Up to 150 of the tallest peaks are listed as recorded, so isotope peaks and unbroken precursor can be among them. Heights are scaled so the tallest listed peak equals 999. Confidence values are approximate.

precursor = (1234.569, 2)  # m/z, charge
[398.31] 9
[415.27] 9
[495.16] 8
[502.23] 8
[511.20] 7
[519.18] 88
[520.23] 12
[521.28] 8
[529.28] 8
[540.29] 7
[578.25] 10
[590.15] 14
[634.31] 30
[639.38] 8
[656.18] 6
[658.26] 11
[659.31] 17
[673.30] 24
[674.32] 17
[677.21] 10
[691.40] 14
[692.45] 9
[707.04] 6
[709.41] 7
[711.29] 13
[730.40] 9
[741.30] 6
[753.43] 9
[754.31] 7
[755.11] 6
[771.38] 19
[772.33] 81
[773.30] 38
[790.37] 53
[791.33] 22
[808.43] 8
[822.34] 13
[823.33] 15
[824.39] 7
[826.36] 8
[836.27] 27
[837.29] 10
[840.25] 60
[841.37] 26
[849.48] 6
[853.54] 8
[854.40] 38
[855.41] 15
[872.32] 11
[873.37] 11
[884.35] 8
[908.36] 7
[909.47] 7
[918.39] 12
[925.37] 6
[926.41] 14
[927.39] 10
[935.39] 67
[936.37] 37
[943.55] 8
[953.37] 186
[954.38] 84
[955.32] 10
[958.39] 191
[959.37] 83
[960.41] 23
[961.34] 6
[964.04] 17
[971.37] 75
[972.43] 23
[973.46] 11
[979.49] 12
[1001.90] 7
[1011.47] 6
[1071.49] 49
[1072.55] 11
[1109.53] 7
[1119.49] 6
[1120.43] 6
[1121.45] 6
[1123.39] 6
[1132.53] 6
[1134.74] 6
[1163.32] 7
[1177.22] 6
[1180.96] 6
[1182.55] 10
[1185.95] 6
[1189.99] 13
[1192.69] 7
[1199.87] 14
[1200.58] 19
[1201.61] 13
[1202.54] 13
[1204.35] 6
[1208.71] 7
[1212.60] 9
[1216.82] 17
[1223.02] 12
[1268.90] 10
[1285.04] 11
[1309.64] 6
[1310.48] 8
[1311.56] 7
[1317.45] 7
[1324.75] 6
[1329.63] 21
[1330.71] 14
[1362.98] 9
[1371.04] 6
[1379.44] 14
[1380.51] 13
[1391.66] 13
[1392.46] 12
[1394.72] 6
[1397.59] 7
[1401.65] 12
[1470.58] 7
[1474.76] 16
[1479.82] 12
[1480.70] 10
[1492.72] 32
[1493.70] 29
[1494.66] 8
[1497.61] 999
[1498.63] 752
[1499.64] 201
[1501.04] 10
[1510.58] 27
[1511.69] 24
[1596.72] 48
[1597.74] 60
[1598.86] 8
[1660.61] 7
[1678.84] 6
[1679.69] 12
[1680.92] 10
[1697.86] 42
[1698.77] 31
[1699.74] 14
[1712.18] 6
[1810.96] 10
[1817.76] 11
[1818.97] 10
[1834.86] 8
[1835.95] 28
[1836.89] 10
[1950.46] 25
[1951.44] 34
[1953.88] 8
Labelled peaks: 519.18 y4+, 520.23 y4+ isotope, 634.31 y5+, 772.33 y7-H2O+, 790.37 y7+, 791.33 y7+ isotope, 854.40 b7-H2O+, 855.41 b7-H2O+ isotope, 953.37 b8-H2O+, 954.38 b8-H2O+ isotope, 958.39 y9+, 959.37 y9+ isotope, 971.37 b8+, 972.43 b8+ isotope, 1071.49 y10+, 1072.55 y10+ isotope, 1329.63 y12+, 1330.71 y12+ isotope, 1492.72 b13-H2O+, 1493.70 b13-H2O+ isotope, 1497.61 y14+, 1498.63 y14+ isotope, 1510.58 b13+, 1511.69 b13+ isotope, 1596.72 y15+, 1597.74 y15+ isotope, 1697.86 y16+, 1698.77 y16+ isotope
Plausible peptides:
  YSYDELTVPAEELPAGVDPSC[Carbamidomethyl]R	99%
Theoretical neutral mass: 2467.1213 Da
Intensity explained: 66%
Bonds covered: 9 of 21
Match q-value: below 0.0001
Residues the ladder does not order: Y1-L6, P9-A10, P14-A15, G16-V17, P19-R22

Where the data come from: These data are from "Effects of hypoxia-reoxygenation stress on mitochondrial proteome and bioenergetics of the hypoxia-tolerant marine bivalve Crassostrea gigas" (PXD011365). The material is from Magallana gigas. Sample conditions: material: gill mitochondria; extract: phosphoprotein-enriched mitochondrial proteins. The digesting enzyme was trypsin. Fragments were measured at unit resolution, so match them within 0.5 m/z.